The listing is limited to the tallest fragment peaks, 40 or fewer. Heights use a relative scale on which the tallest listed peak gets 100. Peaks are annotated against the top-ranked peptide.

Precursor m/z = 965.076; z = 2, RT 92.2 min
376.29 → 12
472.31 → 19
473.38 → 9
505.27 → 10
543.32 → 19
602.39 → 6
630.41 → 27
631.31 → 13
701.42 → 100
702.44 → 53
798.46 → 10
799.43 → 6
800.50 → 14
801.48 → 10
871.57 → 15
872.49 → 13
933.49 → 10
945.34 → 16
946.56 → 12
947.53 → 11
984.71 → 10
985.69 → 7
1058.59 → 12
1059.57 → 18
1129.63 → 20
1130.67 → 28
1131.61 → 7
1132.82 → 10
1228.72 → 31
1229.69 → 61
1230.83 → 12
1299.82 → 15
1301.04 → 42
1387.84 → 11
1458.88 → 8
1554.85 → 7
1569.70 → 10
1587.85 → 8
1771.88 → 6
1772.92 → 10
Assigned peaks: 376.29 -> y1 +K(tmt), 505.27 -> y2 +E, 701.42 -> y4 +PV, 800.50 -> y5 +V, 871.57 -> y6 +A, 984.71 -> y7 +L, 1299.82 -> y10 +PAF, 472.31 -> b2 +(tmt)-LE, 543.32 -> b3 +A, 630.41 -> b4 +S, 798.46 -> b6 +PA, 1058.59 -> b8 +FL, 1129.63 -> b9 +A, 1228.72 -> b10 +V, 602.39 -> a4, 631.31 -> b4 iso1, 702.44 -> y4 iso1, 799.43 -> b6 iso1, 985.69 -> y7 iso1
Leading candidate: (tmt)-LEASPAFLAVPVEK(tmt)
Assignment confidence: 99%
Calculated mass: 1928.1388 Da
Intensity explained: 55%
Source protein: Alpha-2-macroglobulin (A2M, P01023)
Location: 828-841
Precursor neutral mass: 1928.137 Da
Cleavage: one end was not made by the enzyme
Order not fixed by the main ion series: L1-E2, P5-A6, P11-V12

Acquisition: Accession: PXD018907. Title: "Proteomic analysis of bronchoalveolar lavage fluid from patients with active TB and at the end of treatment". The biological source of the sample is Homo sapiens. Sample details: material: bronchoalveolar lavage fluid supernatant; mixed groups: active TB pretreatment and end of treatment in one TMT set; extract: albumin and IgG depleted, C18 StageTip fractionated peptides; fraction: fraction 6. Protease used: trypsin. The peptide ions were fragmented by CID; the mass spectrometer was Orbitrap Fusion Lumos. The fragment scans are low resolution (about ±0.5 m/z).